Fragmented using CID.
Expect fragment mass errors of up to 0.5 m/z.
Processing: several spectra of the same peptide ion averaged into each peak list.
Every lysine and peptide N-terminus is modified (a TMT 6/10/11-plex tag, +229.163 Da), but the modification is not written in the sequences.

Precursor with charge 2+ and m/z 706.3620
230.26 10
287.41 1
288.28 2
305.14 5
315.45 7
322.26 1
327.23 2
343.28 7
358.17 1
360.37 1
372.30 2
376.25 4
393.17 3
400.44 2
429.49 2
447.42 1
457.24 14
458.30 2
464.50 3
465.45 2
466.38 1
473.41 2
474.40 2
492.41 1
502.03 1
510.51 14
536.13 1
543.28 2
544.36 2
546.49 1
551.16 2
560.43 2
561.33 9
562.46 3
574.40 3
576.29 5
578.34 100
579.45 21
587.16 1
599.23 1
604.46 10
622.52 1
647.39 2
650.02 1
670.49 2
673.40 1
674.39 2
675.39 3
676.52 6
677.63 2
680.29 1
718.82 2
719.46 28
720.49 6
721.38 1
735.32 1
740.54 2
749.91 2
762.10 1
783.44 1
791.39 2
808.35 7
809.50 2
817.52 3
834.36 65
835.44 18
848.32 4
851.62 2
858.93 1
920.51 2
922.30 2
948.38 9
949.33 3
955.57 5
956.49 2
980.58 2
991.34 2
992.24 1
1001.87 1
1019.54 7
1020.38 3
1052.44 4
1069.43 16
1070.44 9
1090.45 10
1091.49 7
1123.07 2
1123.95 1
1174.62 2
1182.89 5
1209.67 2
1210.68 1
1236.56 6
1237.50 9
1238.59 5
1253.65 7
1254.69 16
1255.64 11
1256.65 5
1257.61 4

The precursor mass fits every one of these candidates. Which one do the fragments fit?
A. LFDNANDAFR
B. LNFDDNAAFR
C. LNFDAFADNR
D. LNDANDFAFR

Best fit: B

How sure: 0.99
Fragment assignments:
m/z 578.34: y5
m/z 834.36: b5
m/z 719.46: b4
m/z 579.45: y5 M+1
m/z 835.44: b5 M+1
m/z 1069.43: y9
m/z 457.24: b2
m/z 1090.45: b8
m/z 604.46: b3
m/z 948.38: b6
m/z 561.33: y5-NH3
m/z 1237.50: b9
m/z 1070.44: y9 M+1
m/z 1091.49: b8 M+1
m/z 343.28: b1
m/z 808.35: y7
m/z 1019.54: b7
m/z 720.49: b4 M+1
m/z 305.14: y2-NH3
m/z 576.29: a3
m/z 1238.59: b9 M+1
m/z 955.57: y8
m/z 376.25: y3-NH3
m/z 1052.44: y9-NH3
m/z 675.39: y6-H2O
m/z 1020.38: b7 M+1
m/z 562.46: y5-NH3 M+1
m/z 949.33: b6 M+1
m/z 393.17: y3
m/z 791.39: y7-NH3
m/z 956.49: y8 M+1
m/z 809.50: y7 M+1
m/z 458.30: b2 M+1